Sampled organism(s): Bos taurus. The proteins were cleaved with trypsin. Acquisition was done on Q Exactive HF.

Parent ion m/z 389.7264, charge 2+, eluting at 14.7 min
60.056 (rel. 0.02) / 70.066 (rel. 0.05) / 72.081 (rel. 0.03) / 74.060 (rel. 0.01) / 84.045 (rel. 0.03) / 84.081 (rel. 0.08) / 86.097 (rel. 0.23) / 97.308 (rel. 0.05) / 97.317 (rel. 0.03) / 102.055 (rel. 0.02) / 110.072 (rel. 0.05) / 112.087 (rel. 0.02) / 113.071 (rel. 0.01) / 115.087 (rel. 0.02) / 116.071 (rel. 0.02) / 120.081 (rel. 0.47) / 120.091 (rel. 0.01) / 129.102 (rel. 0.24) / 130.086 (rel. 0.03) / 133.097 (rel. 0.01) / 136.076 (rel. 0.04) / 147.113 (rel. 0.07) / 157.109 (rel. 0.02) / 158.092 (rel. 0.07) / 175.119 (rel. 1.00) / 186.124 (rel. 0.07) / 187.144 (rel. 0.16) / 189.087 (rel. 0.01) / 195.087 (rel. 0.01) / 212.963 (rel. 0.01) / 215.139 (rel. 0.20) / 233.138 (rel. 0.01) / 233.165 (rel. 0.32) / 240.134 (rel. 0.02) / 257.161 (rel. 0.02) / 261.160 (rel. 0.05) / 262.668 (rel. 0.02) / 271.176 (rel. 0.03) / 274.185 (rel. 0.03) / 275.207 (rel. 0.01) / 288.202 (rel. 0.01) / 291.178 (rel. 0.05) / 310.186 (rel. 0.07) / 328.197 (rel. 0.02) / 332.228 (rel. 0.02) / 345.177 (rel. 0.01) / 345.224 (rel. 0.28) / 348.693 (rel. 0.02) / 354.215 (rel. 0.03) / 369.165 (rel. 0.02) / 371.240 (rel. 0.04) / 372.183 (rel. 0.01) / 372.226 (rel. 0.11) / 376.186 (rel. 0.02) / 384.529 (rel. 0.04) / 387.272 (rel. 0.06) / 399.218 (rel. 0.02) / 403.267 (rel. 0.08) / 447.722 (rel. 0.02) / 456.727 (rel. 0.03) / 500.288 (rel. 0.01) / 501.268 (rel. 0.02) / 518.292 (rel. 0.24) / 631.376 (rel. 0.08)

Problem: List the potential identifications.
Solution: FLDAGKK (firm, 99%)

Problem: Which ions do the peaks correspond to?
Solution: y1 147.11, y2 275.21, y3 332.23, y4 403.27, y5 518.29, y6 631.38, b2 261.16, b3 376.19, y1-H2O 129.10, y1-NH3 130.09, y5-NH3 501.27, a2 233.17, int AGK 257.16, imm(K-NH3) 84.08, imm(L/I) 86.10, imm(F) 120.08

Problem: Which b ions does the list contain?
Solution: b2 and b3.

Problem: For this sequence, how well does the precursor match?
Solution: The theoretical value, m/z 389.7265, yields a relative error of -0.3 ppm.